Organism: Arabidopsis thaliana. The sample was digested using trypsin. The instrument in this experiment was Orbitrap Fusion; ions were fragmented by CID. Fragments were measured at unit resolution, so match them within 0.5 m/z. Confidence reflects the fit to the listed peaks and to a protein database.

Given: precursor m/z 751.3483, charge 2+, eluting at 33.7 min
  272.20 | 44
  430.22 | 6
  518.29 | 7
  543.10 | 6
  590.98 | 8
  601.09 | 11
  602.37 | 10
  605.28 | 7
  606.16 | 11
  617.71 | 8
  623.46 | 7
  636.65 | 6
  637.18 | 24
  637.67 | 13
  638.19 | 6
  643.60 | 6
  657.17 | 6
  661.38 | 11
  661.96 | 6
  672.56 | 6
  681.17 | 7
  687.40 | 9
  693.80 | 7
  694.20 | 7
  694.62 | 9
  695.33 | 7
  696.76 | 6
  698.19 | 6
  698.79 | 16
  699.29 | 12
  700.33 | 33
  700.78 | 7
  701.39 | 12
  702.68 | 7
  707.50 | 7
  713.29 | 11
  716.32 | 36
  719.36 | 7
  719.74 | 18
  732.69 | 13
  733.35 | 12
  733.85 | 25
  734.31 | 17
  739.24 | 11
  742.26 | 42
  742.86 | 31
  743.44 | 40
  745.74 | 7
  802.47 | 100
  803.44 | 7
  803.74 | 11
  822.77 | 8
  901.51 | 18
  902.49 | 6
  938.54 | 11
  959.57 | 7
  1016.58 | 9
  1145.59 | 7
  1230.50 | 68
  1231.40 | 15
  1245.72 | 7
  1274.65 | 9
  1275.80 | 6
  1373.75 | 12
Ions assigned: y_2 = 272.20, b_3 = 430.22, b_4 = 543.10, y_10(2+) = 605.28, y_5 = 661.38, prec-H2O(2+) = 742.26, y_8 = 959.57, b_10 = 1230.50, b_10 isotope = 1231.40
Peptide call: YEHLGQLC(cam)NDPR, secure
Formula: C63H96N20O21S
Calculated mass: 1500.6780 Da
Precursor mass error: +2.7 ppm
Matched intensity: 22%
Cleavages seen: 5 of 11
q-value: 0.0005
Neutral mass: 1500.682 Da